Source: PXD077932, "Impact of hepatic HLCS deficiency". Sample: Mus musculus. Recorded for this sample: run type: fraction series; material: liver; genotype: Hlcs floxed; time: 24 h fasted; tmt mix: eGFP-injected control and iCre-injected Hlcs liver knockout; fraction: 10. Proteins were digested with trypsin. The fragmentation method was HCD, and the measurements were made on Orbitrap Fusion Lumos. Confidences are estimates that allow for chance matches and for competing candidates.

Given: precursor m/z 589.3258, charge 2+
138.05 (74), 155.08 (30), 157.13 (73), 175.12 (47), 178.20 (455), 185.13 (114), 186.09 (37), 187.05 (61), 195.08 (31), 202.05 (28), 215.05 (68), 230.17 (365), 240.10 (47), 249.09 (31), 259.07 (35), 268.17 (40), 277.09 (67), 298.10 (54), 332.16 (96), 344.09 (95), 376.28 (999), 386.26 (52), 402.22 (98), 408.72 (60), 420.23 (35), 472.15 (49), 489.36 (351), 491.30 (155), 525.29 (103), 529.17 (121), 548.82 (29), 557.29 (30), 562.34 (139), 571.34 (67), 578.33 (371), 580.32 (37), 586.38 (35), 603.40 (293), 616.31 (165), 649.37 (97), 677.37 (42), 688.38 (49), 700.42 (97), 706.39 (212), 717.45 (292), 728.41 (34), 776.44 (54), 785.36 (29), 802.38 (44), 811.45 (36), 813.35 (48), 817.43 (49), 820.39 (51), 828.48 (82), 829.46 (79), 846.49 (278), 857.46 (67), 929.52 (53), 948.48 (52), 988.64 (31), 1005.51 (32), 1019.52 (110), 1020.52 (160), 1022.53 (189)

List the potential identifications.
LAM[Oxidation]ENNIK[TMT6plex], probability 0.99

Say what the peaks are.
376.28 y1 +K[TMT6plex]
489.36 y2 +I
603.40 y3 +N
717.45 y4 +N
846.49 y5 +E
185.13 b2 +LA
332.16 b3 +M[Oxidation]
802.38 b7
586.38 y3-NH3
700.42 y4-NH3
828.48 y5-H2O
829.46 y5-NH3
929.52 y6-CH4SO
268.17 b3-CH4SO
157.13 a2
580.32 prec-H2O++
230.17 cleaved tag

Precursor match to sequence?
The calculated m/z equals 589.3261; accordingly, the error equals -0.4 ppm.

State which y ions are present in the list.
y1, y2, y3, y4 and y5.